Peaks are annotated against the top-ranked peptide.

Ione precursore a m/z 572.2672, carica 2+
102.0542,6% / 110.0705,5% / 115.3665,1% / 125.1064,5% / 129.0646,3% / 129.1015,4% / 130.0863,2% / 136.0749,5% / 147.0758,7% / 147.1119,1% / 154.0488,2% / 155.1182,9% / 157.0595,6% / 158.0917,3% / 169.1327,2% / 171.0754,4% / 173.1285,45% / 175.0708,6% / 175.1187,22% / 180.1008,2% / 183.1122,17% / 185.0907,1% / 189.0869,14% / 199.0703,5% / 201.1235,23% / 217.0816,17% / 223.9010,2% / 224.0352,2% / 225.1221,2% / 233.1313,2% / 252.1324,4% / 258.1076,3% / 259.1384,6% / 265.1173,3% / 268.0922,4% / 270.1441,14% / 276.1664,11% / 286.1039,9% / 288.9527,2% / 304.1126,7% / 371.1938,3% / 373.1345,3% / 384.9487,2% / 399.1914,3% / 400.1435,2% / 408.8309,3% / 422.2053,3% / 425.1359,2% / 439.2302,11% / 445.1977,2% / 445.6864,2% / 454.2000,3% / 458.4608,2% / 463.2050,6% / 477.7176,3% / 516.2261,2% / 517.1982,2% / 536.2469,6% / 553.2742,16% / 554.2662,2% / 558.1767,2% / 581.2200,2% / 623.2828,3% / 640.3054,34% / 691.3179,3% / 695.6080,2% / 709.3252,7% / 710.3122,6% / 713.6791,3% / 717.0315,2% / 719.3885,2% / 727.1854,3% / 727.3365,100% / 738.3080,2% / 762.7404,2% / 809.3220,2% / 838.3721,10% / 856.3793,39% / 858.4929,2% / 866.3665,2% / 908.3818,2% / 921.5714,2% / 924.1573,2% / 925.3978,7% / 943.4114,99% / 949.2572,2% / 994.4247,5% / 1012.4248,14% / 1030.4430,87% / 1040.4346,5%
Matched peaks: 175.1187 -> y1, 276.1664 -> y2, 439.2302 -> y3, 553.2742 -> y4, 640.3054 -> y5, 727.3365 -> y6, 856.3793 -> y7, 943.4114 -> y8, 1030.4430 -> y9, 201.1235 -> b2, 158.0917 -> y1-17, 259.1384 -> y2-17, 422.2053 -> y3-17, 536.2469 -> y4-17, 623.2828 -> y5-17, 709.3252 -> y6-18, 710.3122 -> y6-17, 838.3721 -> y7-18, 925.3978 -> y8-18, 463.2050 -> y8-18^2, 1012.4248 -> y9-18, 183.1122 -> b2-18, 270.1441 -> b3-18, 399.1914 -> b4-18, 173.1285 -> a2, 147.0758 -> int. SS-28, 157.0595 -> int. SS-18, 175.0708 -> int. SS, 189.0869 -> int. SE-28, 199.0703 -> int. SE-18, 217.0816 -> int. SE, 265.1173 -> int. YT, 286.1039 -> int. SSE-18, 304.1126 -> int. SSE, 102.0542 -> imm(E), 136.0749 -> imm(Y)
Assignment: LSSESSNYTR (0.99)
Modified residues: none
Order not fixed by the main ion series: none

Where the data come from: Method used for fragmentation: HCD. No biological sample was used; the peptides were synthesised.